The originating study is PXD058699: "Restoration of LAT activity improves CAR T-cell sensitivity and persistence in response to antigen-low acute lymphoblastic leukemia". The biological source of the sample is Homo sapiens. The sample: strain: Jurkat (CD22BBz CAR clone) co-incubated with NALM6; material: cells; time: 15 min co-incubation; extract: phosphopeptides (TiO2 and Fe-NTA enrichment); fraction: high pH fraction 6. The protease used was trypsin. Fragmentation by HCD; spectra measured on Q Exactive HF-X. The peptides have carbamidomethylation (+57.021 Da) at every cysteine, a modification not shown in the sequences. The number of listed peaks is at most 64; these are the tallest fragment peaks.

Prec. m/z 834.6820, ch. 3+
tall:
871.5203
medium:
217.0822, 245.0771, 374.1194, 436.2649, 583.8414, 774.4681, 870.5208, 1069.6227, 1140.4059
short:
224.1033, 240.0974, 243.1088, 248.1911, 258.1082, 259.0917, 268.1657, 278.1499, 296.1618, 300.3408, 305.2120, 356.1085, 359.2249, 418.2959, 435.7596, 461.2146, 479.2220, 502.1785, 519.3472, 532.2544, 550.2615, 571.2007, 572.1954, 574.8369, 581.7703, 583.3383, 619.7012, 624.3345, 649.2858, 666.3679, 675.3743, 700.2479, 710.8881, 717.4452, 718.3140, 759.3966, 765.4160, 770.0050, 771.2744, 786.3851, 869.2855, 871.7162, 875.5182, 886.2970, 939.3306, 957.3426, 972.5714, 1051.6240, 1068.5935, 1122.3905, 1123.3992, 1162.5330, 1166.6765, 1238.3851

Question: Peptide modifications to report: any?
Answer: Yes. Modification(s): phosphorylation on S5, phosphorylation on S11 and a SILAC label on K24.

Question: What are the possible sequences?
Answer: DEEQS(ph)EADAGS(ph)GPPTPGPTTLGPK(+4)
ID confidence: confident

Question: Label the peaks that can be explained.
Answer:
- 217.08: a2
- 240.10: internal EQ-18
- 245.08: b2
- 248.19: y2
- 258.11: internal EQ
- 259.09: internal EE
- 268.17: internal LGP
- 278.15: internal PPT-18
- 296.16: internal PPT
- 305.21: y3
- 356.11: b3-18
- 359.22: y7^2+
- 374.12: b3
- 418.30: y4
- 436.26: y9^2+
- 502.18: b4
- 519.35: y5
- 571.20: b5-98
- 574.84: y12-18^2+
- 583.84: y12^2+
- 675.37: y15-98^2+
- 700.25: b6-98
- 710.89: y16-98^2+
- 717.45: y7
- 771.27: b7-98
- 774.47: y8
- 871.52: y9
- 957.34: b9-98
- 972.57: y10
- 1069.62: y11
- 1166.68: y12
- 1238.39: b12-98

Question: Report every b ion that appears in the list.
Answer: b2, b3 and b4.

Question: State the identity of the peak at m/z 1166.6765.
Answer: m/z 1166.6765 corresponds to y12, i.e. the last 12 residues (PPTPGPTTLGPK), charge 1+.

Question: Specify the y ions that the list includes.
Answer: y2, y3, y4, y5, y7, y8, y9, y10, y11 and y12.